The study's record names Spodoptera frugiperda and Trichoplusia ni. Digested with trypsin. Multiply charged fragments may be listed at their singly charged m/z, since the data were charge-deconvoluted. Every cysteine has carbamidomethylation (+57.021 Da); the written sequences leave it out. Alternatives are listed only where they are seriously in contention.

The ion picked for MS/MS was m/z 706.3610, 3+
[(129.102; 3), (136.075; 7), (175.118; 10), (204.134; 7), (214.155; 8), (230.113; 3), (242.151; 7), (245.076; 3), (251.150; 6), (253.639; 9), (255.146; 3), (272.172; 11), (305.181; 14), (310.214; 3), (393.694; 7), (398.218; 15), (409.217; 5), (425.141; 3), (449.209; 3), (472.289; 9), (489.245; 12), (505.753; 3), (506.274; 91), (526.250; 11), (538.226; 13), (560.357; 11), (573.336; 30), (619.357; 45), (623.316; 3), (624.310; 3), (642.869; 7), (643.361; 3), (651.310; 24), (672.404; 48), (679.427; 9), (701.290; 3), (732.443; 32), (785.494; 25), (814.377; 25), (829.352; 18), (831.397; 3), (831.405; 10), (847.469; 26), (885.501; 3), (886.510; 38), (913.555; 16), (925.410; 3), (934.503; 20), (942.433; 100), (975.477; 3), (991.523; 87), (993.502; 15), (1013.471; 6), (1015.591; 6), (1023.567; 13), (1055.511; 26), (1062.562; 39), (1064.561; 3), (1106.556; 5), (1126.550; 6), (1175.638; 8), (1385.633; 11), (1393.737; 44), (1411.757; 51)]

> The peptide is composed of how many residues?
It has 19 residues.

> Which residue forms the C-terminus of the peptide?
R (arginine).

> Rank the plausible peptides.
  LN(deam)GHDIYQLAGSDIIPYAR [fairly confident, 95%]

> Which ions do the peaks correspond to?
175.12: y1, 409.22: y3, 506.27: y4, 253.64: y4++, 619.36: y5, 732.44: y6, 847.47: y7, 934.50: y8, 991.52: y9, 1062.56: y10, 1175.64: y11, 538.23: b5, 651.31: b6, 814.38: b7, 942.43: b8, 1055.51: b9, 1126.55: b10, 1385.63: b13, 489.25: y4-NH3, 993.50: y18-H2O++, 925.41: b8-NH3, 623.32: a6, 214.16: int(QL-CO), 242.15: int(QL), 425.14: int(N(deam)GHD), 136.08: immonium Y